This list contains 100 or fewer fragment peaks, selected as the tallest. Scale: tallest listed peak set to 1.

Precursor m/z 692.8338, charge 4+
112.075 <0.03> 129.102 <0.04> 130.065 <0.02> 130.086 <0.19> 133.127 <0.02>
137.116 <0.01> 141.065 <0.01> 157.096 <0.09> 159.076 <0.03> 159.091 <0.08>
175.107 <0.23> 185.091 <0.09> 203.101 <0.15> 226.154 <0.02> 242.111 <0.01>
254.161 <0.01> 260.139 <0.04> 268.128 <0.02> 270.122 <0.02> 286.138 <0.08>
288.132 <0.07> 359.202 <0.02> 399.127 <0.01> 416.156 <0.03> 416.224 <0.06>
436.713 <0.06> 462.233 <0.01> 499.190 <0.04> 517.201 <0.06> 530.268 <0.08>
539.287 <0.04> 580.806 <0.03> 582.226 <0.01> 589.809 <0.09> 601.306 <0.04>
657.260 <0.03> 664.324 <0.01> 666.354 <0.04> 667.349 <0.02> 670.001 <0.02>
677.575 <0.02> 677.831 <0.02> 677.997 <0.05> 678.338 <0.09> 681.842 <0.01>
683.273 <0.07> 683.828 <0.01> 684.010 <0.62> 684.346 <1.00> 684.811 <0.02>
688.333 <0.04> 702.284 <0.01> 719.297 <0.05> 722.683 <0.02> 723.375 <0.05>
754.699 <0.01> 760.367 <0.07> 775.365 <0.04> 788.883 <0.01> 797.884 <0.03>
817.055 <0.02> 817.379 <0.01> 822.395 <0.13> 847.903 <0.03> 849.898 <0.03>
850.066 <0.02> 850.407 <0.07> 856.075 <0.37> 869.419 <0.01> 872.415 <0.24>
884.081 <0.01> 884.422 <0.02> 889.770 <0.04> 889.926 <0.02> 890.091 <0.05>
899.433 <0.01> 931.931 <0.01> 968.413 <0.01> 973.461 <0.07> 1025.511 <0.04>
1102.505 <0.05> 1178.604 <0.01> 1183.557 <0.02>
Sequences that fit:
1. TTTWNDPRVPSEGPKETPSSANGPSR 99%
Modifications: none; Calculated mass: 2767.3161 Da; Error: -3.6 ppm; Bonds covered: 15 of 25; Protein: BAG family molecular chaperone regulator 3 (BAG3, O95817); Protein positions: 46-71; Measured neutral mass: 2767.306 Da; Order not fixed by the main ion series: N5-D6, P7-E12, P14-K15, P24-R26
Ions assigned:
684.346  y20(3+) 13C
684.010  y20(3+)
856.075  y24(3+)
872.415  y9
175.107  a2
203.101  b2
822.395  y23(3+)
185.091  b2-18
159.091  immonium W
286.138  b3-18
530.268  y5
288.132  internal TW
760.367  y22(3+)
973.461  y10
517.201  internal TWND
436.713  y9(2+)
416.224  y4
1102.505  y11
719.297  b6
666.354  internal PRVPSE
260.139  internal TW-28
688.333  y7
601.306  y6
1025.511  y20(2+)
775.365  y8
416.156  internal WND
159.076  internal SA
359.202  y3
226.154  internal PK
270.122  internal TW-18
889.926  b16-17(2+)
141.065  internal SA-18
664.324  y13(2+)
242.111  internal GPS
254.161  internal PR
462.233  y14(3+)

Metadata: Sampled organism(s): Homo sapiens. Sample conditions: extract: whole proteome; method: triplex SILAC (light/medium/heavy), basic reversed-phase fractionation, Q Exactive; silac mix: light lenalidomide 1 uM, medium lenalidomide 10 uM, heavy DMSO; fraction: 19. Digestion of the proteins employed trypsin. Precursors were fragmented using HCD.